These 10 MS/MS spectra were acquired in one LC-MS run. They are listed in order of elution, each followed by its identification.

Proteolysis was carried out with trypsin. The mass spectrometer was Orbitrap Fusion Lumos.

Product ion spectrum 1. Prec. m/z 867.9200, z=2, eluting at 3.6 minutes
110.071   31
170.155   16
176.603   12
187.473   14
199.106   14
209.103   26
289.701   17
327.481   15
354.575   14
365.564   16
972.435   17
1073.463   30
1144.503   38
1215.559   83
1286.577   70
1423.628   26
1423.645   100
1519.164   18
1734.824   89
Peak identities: 110.071 [imm. H], 199.106 [b2], 209.103 [int HA], 972.435 [y8], 1073.463 [y9], 1144.503 [y10], 1215.559 [y11], 1286.577 [y12], 1423.645 [y13], 1734.824 [precursor]
Peptide call: TPIHAAATNGHSEC(+57.02)LR
Est. probability: 0.90
Not ruled out: nothing close
Chemical formula: C71H115N25O24S | Bond coverage: 7 of 15

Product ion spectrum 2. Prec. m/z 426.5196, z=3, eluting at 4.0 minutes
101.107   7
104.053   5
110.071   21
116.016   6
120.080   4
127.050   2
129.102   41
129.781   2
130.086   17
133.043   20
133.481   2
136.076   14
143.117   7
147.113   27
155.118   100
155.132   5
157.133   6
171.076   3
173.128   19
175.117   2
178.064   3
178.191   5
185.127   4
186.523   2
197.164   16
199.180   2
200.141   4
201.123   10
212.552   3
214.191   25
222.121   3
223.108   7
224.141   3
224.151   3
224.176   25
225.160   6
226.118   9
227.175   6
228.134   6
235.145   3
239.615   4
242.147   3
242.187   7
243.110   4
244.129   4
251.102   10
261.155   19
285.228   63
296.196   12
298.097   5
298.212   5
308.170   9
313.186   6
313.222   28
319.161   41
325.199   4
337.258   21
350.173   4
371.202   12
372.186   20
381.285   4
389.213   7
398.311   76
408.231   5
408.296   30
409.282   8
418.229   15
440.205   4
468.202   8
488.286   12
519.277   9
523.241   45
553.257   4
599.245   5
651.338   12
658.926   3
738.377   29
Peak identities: 101.107 [imm. K], 104.053 [imm. M], 110.071 [imm. H], 129.102 [y1-H2O], 130.086 [y1-NH3], 133.043 [imm. C(cam)], 143.117 [a2], 147.113 [y1], 244.129 [y2-H2O], 308.170 [b3], 319.161 [y3], 418.229 [y4], 440.205 [a4], 468.202 [b4], 519.277 [y5], 599.245 [b5]
Peptide call: GLHC(+57.02)MC(+57.02)TVGDK
Est. probability: 0.99
Not ruled out: nothing close
Chemical formula: C50H84N16O17S3 | Bond coverage: 7 of 10

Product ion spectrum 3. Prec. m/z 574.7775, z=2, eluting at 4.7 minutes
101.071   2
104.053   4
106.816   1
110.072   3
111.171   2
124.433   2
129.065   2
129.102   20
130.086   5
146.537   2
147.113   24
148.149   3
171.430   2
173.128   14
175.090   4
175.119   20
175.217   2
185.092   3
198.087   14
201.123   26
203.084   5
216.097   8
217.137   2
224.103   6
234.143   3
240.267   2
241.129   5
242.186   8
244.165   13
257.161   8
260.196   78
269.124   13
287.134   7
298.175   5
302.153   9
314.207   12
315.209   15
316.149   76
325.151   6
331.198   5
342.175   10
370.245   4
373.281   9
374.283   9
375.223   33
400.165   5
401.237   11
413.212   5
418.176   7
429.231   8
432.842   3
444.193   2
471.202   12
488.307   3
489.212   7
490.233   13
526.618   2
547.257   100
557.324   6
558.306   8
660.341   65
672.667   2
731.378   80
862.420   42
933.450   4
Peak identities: 101.071 [a2], 104.053 [imm. M], 129.065 [b2], 175.090 [int AM-CO], 175.119 [y1], 198.087 [b3-H2O], 203.084 [int AM], 216.097 [b3], 269.124 [b4-H2O], 287.134 [b4], 400.165 [b5-H2O], 418.176 [b5], 471.202 [b6-H2O], 489.212 [b6], 490.233 [y6], 547.257 [y7], 660.341 [y8], 731.378 [y9], 862.420 [y10], 933.450 [y11]
Peptide call: AGSAMAIGGGGGSR
Est. probability: 0.99
Not ruled out: nothing close
Chemical formula: C44H77N17O17S | Bond coverage: 8 of 13

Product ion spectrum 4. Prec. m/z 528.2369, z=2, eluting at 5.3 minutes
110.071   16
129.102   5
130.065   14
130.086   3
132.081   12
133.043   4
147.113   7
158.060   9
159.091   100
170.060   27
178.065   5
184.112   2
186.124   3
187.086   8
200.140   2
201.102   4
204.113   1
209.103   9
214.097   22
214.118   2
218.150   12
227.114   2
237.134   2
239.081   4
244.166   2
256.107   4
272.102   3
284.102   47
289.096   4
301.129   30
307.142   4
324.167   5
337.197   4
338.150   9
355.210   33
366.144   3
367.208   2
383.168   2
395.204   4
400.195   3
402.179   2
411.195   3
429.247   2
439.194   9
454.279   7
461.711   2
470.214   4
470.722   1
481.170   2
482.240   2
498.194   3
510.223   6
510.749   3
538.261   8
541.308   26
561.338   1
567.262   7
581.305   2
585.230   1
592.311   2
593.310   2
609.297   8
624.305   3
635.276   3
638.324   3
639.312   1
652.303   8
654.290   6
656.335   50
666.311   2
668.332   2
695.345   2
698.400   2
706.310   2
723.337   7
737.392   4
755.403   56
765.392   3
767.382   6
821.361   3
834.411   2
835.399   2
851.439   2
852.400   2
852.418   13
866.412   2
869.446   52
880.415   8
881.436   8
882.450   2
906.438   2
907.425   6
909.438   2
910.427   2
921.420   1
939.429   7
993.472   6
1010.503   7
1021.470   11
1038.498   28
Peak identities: 129.102 [y1-H2O], 130.086 [y1-NH3], 133.043 [a1], 147.113 [y1], 289.096 [b2], 307.142 [y2], 402.179 [b3], 470.214 [y3], 567.262 [y4], 654.290 [y5], 767.382 [y6]
Peptide call: C(+57.02)QLSPYC(+57.02)K
Est. probability: 0.90
Not ruled out: nothing close
Chemical formula: C44H70N12O14S2 | Bond coverage: 6 of 7

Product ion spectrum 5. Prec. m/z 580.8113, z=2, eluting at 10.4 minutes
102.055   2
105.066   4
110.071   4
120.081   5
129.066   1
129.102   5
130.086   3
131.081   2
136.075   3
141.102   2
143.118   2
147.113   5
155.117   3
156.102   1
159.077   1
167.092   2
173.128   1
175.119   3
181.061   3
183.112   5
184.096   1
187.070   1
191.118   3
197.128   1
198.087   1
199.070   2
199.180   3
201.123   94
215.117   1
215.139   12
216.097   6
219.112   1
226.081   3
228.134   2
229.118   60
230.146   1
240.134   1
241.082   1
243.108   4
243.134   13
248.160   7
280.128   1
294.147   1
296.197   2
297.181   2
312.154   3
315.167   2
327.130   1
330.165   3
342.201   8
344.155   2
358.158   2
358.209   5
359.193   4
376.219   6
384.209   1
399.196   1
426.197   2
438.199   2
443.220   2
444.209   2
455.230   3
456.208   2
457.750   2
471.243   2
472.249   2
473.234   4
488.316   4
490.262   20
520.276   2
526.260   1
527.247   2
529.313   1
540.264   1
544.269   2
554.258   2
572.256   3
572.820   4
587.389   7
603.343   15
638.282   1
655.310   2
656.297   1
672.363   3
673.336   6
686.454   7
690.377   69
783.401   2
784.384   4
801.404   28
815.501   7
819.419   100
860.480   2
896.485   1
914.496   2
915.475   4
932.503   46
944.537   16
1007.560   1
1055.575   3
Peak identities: 102.055 [imm. E], 129.102 [y1-H2O], 130.086 [y1-NH3], 147.113 [y1], 201.123 [a2], 215.139 [int IE-CO], 228.134 [int LN], 229.118 [b2], 243.108 [int NQ], 243.134 [int IE], 248.160 [y2], 312.154 [int IES-H2O], 315.167 [int SLN], 330.165 [int IES], 342.201 [b3], 344.155 [int NQT], 358.209 [y3-H2O], 359.193 [y3-NH3], 376.219 [y3], 444.209 [int ESLN], 457.750 [y8-H2O 2+], 471.243 [b4], 472.249 [y4-H2O], 473.234 [y4-NH3], 490.262 [y4], 540.264 [b5-H2O], 603.343 [y5], 672.363 [y6-H2O], 690.377 [y6], 801.404 [y7-H2O], 819.419 [y7], 914.496 [y8-H2O], 915.475 [y8-NH3], 932.503 [y8]
Peptide call: DLIESLNQTK
Est. probability: 0.99
Not ruled out: nothing close
Chemical formula: C49H85N13O19 | Bond coverage: 8 of 9

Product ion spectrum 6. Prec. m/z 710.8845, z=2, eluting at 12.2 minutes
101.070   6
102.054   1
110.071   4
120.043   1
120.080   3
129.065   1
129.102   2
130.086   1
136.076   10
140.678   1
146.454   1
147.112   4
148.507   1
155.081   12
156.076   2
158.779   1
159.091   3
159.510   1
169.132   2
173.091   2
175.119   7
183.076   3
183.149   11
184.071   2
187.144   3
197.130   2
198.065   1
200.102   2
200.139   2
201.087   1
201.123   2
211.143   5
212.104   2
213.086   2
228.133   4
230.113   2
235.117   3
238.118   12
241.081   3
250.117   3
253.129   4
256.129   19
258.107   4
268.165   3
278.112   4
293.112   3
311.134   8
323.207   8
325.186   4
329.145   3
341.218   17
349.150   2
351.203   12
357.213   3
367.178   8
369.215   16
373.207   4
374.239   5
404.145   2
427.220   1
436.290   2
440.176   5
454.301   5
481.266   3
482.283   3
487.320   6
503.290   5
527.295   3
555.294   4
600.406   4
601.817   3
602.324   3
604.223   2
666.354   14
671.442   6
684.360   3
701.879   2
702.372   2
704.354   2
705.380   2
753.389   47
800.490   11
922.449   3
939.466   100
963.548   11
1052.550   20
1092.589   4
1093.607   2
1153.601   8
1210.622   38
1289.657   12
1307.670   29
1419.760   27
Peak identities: 101.070 [imm. Q], 136.076 [imm. Y], 155.081 [int PG], 159.091 [imm. W], 175.119 [y1], 183.149 [a2], 200.139 [int QV-CO], 211.143 [b2], 212.104 [int TQ-H2O], 228.133 [int QV], 230.113 [int TQ], 238.118 [int PGT-H2O], 256.129 [int PGT], 268.165 [b3], 341.218 [a4], 351.203 [b4-H2O], 369.215 [b4], 503.290 [y4], 555.294 [int PGTIW], 666.354 [y5], 701.879 [precursor-H2O 2+], 702.372 [precursor-NH3 2+], 753.389 [y6], 922.449 [y7-NH3], 939.466 [y7], 1052.550 [y8], 1153.601 [y9], 1210.622 [y10], 1289.657 [y11-H2O], 1307.670 [y11]
Peptide call: LPGTIWSYTQVR
Est. probability: 0.99
Not ruled out: nothing close
Chemical formula: C66H101N17O18 | Bond coverage: 9 of 11

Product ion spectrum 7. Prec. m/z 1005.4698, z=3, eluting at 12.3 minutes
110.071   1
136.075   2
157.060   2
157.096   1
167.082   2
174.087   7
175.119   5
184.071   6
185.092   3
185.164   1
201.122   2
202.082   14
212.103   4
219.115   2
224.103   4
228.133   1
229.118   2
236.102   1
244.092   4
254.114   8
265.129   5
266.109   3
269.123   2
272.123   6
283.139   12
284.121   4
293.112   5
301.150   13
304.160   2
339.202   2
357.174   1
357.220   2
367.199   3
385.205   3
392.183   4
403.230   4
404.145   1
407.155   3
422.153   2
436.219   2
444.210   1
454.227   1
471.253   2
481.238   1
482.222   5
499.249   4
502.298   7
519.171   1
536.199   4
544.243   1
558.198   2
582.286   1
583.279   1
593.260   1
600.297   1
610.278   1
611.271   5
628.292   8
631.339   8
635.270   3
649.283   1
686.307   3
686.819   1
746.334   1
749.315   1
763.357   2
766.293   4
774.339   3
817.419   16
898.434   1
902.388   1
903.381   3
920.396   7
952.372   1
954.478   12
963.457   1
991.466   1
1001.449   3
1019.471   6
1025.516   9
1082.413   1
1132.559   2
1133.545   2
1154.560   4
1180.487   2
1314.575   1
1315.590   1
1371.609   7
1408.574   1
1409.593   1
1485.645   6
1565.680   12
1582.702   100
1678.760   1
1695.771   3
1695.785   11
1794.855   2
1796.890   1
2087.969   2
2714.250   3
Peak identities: 110.071 [imm. H], 136.075 [imm. Y], 157.096 [int PS-CO], 167.082 [int PS-H2O], 174.087 [a2], 175.119 [y1], 184.071 [b2-H2O], 185.092 [int PS], 201.122 [int SL], 202.082 [b2], 212.103 [int PN], 228.133 [int LN], 229.118 [int EV], 244.092 [int NE], 254.114 [int PSS-H2O], 269.123 [int PNG], 272.123 [int PSS], 283.139 [b3-H2O], 284.121 [b3-NH3], 293.112 [int EY], 301.150 [b3], 304.160 [y2], 357.174 [int LNE], 385.205 [int PSSL], 392.183 [int YEV], 403.230 [y3], 404.145 [int EYE-H2O], 407.155 [int NEY], 422.153 [int EYE], 444.210 [int SLNE], 499.249 [int PSSLN], 502.298 [y4], 536.199 [int NEYE], 558.198 [int PNGC(+57.02)E], 628.292 [int PSSLNE], 631.339 [y5], 649.283 [y10-NH3 2+], 686.307 [y11 2+], 817.419 [y6], 954.478 [y7], 1025.516 [y8], 1154.560 [y9], 1314.575 [y10], 1371.609 [y11], 1485.645 [y12], 1565.680 [y13-NH3], 1582.702 [y13], 1678.760 [y14-NH3], 1695.785 [y14], 1794.855 [y15], 2714.250 [y23]
Peptide call: NSVPSSLNEYEVLPNGC(+57.02)EAHWEVVER
Est. probability: 0.99
Not ruled out: nothing close
Chemical formula: C130H196N36O45S | Bond coverage: 17 of 25

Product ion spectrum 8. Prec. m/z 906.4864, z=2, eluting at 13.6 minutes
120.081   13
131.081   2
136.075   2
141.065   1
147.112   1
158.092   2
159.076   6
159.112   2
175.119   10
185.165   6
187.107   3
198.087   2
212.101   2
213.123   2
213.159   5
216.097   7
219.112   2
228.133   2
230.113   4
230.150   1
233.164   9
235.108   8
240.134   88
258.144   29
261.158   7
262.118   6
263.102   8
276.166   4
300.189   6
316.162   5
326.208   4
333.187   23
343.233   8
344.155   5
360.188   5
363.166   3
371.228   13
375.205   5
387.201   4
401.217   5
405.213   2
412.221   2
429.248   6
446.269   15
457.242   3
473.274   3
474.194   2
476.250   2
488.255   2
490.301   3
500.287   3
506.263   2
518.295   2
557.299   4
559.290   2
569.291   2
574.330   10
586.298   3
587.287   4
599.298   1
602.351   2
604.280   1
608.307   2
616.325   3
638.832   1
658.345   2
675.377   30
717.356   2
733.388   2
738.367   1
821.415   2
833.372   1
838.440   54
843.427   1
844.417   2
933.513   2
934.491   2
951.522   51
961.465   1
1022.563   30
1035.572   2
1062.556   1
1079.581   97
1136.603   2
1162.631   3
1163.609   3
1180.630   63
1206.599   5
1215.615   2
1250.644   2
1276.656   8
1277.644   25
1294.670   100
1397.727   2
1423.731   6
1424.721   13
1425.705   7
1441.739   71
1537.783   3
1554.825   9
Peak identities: 120.081 [imm. F], 131.081 [a2], 136.075 [imm. Y], 141.065 [b2-H2O], 158.092 [y1-NH3], 159.076 [b2], 159.112 [int SV-CO], 175.119 [y1], 185.165 [int VL-CO], 187.107 [int SV], 198.087 [int NT-H2O], 212.101 [int TQ-H2O], 213.159 [int VL], 216.097 [int NT], 230.113 [int TQ], 230.150 [a3], 233.164 [int LF-CO], 240.134 [b3-H2O], 258.144 [b3], 261.158 [int LF], 262.118 [int FN], 276.166 [y2], 300.189 [int SVL], 316.162 [y3-NH3], 333.187 [y3], 343.233 [a4], 344.155 [int NTGA], 363.166 [int FNT], 371.228 [b4], 405.213 [int GALY], 429.248 [y4-NH3], 446.269 [y4], 476.250 [int LFNT], 490.301 [a5], 500.287 [b5-H2O], 506.263 [int LYTQ], 518.295 [b5], 557.299 [y5-NH3], 574.330 [y5], 638.832 [y12-H2O 2+], 658.345 [y6-NH3], 675.377 [y6], 733.388 [b7], 821.415 [y7-NH3], 838.440 [y7], 843.427 [b9-H2O], 844.417 [b9-NH3], 933.513 [y8-H2O], 934.491 [y8-NH3], 951.522 [y8], 1022.563 [y9], 1062.556 [y10-NH3], 1079.581 [y10], 1163.609 [y11-NH3], 1180.630 [y11], 1276.656 [y12-H2O], 1277.644 [y12-NH3], 1294.670 [y12], 1423.731 [y13-H2O], 1424.721 [y13-NH3], 1441.739 [y13], 1537.783 [y14-NH3], 1554.825 [y14]
Peptide call: ASVLFNTGALYTQIGTR
Est. probability: 0.99
Not ruled out: nothing close
Chemical formula: C81H130N22O25 | Bond coverage: 15 of 16

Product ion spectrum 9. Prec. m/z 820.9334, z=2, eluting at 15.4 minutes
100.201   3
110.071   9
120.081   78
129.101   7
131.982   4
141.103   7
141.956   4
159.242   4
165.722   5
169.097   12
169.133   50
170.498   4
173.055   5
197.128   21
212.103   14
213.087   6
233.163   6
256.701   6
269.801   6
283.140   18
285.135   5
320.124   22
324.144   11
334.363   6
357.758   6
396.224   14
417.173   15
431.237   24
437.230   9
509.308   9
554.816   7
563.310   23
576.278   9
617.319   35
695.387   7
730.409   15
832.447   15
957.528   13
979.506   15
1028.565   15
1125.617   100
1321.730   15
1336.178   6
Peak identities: 110.071 [imm. H], 120.081 [imm. F], 129.101 [y1-H2O], 141.103 [int PA-CO], 169.097 [int PA], 169.133 [int PV-CO], 173.055 [b2], 197.128 [int PV], 283.140 [int PAN], 285.135 [int HF], 320.124 [b3], 324.144 [int WH], 396.224 [int PANI], 417.173 [b4], 431.237 [y3], 437.230 [int IWH], 509.308 [int PANII], 563.310 [y9 2+], 617.319 [y4], 695.387 [int PANIIW], 730.409 [y5], 957.528 [y7], 1028.565 [y8], 1125.617 [y9], 1321.730 [y11]
Peptide call: DGFPVPANIIWHFK
Est. probability: 0.99
Not ruled out: nothing close
Chemical formula: C81H113N19O18 | Bond coverage: 9 of 13

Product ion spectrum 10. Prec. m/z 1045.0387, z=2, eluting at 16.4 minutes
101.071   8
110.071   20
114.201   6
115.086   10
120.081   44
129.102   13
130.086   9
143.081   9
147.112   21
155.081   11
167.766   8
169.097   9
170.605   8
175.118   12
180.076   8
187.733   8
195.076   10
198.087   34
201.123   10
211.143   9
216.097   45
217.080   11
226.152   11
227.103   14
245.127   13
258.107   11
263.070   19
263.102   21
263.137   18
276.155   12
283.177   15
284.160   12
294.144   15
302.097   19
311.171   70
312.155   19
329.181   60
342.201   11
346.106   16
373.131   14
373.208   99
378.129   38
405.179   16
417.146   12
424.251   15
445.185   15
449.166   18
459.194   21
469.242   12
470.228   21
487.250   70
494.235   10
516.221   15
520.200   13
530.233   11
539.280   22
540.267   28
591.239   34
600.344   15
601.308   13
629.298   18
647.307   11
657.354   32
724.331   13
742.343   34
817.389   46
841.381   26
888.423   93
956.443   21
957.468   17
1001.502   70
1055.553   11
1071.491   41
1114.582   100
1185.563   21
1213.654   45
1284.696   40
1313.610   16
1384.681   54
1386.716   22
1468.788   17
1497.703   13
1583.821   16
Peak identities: 101.071 [a1], 129.102 [y1-H2O], 130.086 [y1-NH3], 147.112 [y1], 198.087 [b2-H2O], 201.123 [int SI], 216.097 [b2], 227.103 [int PE], 263.070 [int DM(+15.99)], 276.155 [y2], 311.171 [b3-H2O], 312.155 [b3-NH3], 329.181 [b3], 342.201 [int ILD], 373.208 [y3], 424.251 [b4-H2O], 445.185 [int C(+57.02)GIN], 469.242 [y4-H2O], 470.228 [y4-NH3], 487.250 [y4], 539.280 [b5-H2O], 540.267 [b5-NH3], 657.354 [y6], 817.389 [y7], 888.423 [y8], 957.468 [b9-H2O], 1001.502 [y9], 1114.582 [y10], 1213.654 [y11], 1284.696 [y12], 1468.788 [y14-CH4SO]
Peptide call: QSILDM(+15.99)TAVLLAC(+57.02)GINPEK
Est. probability: 0.99
Not ruled out: nothing close
Chemical formula: C89H153N23O30S2 | Bond coverage: 13 of 18